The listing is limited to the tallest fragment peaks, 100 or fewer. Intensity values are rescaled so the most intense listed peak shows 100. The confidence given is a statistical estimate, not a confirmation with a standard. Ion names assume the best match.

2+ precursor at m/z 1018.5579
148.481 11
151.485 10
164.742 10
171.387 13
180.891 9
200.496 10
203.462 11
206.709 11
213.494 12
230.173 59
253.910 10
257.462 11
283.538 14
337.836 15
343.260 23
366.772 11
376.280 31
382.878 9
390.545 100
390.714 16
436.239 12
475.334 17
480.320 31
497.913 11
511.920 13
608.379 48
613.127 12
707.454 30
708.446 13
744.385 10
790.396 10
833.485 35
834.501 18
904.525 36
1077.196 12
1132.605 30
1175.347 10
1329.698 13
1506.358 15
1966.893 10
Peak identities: 376.28 [y1 +K[+229.1629]], 833.49 [y5], 904.53 [y6 +A], 1329.70 [y9 +YFD], 343.26 [b1 +[+229.1629]-L], 480.32 [b2 +H], 608.38 [b3 +Q], 707.45 [b4 +V], 1132.61 [b7 +YFD], 230.17 [cleaved tag]
Best candidate: [+229.1629]-LHQVYFDAPSC[+71.0371]VK[+229.1629] [secure]
Formula: C88[13C]8H148N20[15N]2O24S
Calculated monoisotopic mass: 2035.0967 Da
Error: +2.3 ppm
Share of listed intensity explained: 43%
Backbone bonds with an ion: 7 of 12
Protein: Synaptophysin (Syp, Q62277)
Position in protein: 77-89
Protein's organism: Mus musculus

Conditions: The sample originates from Mus musculus. Recorded for this sample: material: brain myelin; mixed conditions: wild type and FA2H knockout at 6, 13 and 17 months. Protein digestion was performed with trypsin. Spectra were acquired on LTQ Orbitrap Velos. Multiply charged fragments may be listed at their singly charged m/z, since the data were charge-deconvoluted.